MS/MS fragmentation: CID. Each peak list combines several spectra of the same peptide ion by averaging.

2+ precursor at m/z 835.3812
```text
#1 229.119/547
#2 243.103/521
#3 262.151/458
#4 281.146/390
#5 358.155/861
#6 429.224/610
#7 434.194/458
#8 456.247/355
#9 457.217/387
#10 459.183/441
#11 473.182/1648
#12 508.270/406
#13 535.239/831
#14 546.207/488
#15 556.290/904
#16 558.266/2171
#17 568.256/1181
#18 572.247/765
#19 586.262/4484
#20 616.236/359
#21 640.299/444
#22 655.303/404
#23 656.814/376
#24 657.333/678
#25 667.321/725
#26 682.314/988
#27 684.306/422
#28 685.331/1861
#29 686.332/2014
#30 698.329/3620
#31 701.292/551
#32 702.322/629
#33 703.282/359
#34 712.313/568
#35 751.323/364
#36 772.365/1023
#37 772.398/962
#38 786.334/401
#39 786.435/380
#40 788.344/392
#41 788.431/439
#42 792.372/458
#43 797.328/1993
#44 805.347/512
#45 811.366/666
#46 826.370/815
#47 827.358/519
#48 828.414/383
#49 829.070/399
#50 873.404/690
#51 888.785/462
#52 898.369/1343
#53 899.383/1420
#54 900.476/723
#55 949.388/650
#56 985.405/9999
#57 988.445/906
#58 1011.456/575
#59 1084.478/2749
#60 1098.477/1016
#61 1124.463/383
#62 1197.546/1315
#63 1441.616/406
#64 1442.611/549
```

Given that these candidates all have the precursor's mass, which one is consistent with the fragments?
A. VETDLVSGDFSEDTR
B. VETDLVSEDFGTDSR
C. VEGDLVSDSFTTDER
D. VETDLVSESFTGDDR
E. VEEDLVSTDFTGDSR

E, VEEDLVSTDFTGDSR. b and y ions that find a matching peak: 4 for A, 10 for B, 2 for C, 6 for D and 19 for E.

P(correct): 99%
Fragment annotation:
mz,ion
985.405,y9
586.262,b5
1084.478,y10
558.266,a5
797.328,y7
685.331,b6
473.182,b4
899.383,y8 M+1
898.369,y8
1197.546,y11
568.256,b5-H2O
772.365,b7
682.314,y6
988.445,b9
358.155,b3
535.239,y5
826.370,precursor-H2O^2+
667.321,b6-H2O
873.404,b8
657.333,a6
712.313,y13-H2O^2+
1442.611,y13 M+1
229.119,b2
262.151,y2
434.194,y4
1441.616,y13
457.217,int(EDLV)
656.814,y12^2+